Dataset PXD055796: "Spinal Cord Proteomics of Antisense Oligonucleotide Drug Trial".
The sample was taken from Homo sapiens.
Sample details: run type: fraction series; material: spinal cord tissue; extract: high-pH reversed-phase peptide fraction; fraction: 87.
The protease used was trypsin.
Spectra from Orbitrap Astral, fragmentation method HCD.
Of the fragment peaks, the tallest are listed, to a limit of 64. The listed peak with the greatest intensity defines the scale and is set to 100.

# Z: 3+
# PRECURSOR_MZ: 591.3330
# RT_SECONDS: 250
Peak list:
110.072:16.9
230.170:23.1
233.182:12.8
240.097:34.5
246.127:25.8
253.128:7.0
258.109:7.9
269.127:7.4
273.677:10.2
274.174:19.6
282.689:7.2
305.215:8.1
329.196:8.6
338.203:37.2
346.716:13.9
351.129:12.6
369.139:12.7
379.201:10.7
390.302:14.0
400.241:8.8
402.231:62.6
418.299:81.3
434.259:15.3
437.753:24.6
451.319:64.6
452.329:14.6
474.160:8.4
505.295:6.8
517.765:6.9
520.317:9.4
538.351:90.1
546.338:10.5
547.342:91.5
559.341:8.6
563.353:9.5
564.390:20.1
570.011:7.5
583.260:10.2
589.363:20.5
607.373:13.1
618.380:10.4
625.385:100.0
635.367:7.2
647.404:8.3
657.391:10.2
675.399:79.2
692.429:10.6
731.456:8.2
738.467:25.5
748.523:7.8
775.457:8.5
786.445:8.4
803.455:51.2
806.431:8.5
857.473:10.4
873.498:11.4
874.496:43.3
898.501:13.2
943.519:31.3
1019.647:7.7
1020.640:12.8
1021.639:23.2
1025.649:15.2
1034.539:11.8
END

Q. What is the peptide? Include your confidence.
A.
#1 [TMTpro]-LEQQAC[Carbamidomethyl]LSSK[TMTpro] [almost certain, 99%]

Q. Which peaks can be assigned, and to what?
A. 451.319 y1 +K[TMTpro] | 538.351 y2 +S | 625.385 y3 +S | 738.467 y4 +L | 898.501 y5 +C[Carbamidomethyl] | 418.299 b1 +[TMTpro]-L | 547.342 b2 +E | 675.399 b3 +Q | 803.455 b4 +Q | 874.496 b5 +A | 607.373 y3-H2O | 657.391 b3-H2O | 857.473 b5-NH3 | 390.302 a1 | 647.404 a3 | 240.097 internal EQ-H2O | 258.109 internal EQ | 305.215 tag ion